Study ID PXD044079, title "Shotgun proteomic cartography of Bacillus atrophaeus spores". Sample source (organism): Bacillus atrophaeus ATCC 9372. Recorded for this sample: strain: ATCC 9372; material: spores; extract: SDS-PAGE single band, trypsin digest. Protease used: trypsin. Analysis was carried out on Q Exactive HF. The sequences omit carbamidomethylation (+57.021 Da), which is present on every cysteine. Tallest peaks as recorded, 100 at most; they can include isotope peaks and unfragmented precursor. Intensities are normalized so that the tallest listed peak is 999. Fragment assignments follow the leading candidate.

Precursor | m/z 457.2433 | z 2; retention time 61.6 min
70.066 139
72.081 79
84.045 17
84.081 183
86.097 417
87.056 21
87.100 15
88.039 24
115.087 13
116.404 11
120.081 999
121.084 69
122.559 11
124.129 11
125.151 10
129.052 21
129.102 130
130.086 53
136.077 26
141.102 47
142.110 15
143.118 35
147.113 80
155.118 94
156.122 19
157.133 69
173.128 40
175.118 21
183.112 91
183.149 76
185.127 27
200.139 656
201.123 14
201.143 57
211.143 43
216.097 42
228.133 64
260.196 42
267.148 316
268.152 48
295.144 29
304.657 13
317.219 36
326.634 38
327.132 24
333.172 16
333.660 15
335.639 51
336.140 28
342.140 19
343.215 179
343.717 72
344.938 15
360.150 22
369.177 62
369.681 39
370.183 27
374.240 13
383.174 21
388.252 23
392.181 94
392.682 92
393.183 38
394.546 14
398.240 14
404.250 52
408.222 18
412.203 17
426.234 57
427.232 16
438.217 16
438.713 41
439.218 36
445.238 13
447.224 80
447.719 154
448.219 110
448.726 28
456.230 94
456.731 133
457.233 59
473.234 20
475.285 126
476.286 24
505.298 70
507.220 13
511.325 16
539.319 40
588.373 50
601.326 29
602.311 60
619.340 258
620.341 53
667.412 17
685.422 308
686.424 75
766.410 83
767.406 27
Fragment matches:
147.113,y1+ +K
260.196,y2+ +L
317.219,y3+ +G
404.250,y4+ +S
505.298,y5+ +T
619.340,y6+ +N
766.410,y7+ +F
295.144,b2+ +FF
129.102,y1-H2O+
130.086,y1-NH3+
601.326,y6-H2O+
602.311,y6-NH3+
267.148,a2+
216.097,NT internal
360.150,NTSG internal
84.081,imm. K-NH3
86.097,imm. L/I
87.056,imm. N
120.081,imm. F
87.100,imm. L/I M+1
121.084,imm. F M+1
268.152,a2+ M+1
620.341,y6+ M+1
Best candidate: FFNTSGLK, probability 99%
Modifications: none
Monoisotopic mass: 912.4705 Da
Matched intensity: 42%
Protein: Oxidoreductase with thioredoxin domain (BATR1942_14325, A0ABN3ZE97)
Location: 57-64
Species: Bacillus atrophaeus
Measured neutral mass: 912.472 Da